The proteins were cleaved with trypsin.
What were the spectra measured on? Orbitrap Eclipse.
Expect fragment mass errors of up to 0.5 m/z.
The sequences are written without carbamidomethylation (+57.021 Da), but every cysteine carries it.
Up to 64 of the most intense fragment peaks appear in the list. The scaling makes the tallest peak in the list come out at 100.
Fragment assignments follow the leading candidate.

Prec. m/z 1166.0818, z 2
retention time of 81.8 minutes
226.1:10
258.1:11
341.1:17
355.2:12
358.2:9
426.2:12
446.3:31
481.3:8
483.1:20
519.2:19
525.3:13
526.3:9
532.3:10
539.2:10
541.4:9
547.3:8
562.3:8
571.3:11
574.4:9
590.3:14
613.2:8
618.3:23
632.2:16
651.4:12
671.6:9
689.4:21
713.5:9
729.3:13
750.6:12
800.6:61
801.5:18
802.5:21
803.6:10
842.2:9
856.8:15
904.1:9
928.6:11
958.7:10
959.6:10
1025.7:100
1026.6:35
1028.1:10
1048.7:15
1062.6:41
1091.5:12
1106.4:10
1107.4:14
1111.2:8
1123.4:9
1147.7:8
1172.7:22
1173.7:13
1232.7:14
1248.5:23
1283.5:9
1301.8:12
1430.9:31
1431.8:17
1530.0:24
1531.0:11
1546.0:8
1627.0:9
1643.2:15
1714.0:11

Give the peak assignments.
446.3 is y4, 519.2 is b5, 590.3 is a6, 618.3 is b6, 651.4 is y13 2+, 689.4 is b7, 800.6 is y8, 801.5 is y8 isotope, 802.5 is b8, 803.6 is b8 isotope, 928.6 is y10, 1025.7 is y11, 1026.6 is y11 isotope, 1172.7 is y12, 1173.7 is y12 isotope, 1301.8 is y13, 1430.9 is y14, 1431.8 is y14 isotope, 1530.0 is y15, 1531.0 is y15 isotope, 1714.0 is y17

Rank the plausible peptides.
ACETGVALVEEFPGAPASVAVEK
Confidence in the match: 0.99
Could also be: none

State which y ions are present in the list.
y4, y8, y10, y11, y12, y13, y14, y15 and y17.

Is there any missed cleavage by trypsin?
No.

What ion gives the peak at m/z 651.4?
The ion y13 2+ accounts for m/z 651.4: the last 13 residues (EFPGAPASVAVEK), charge 2+.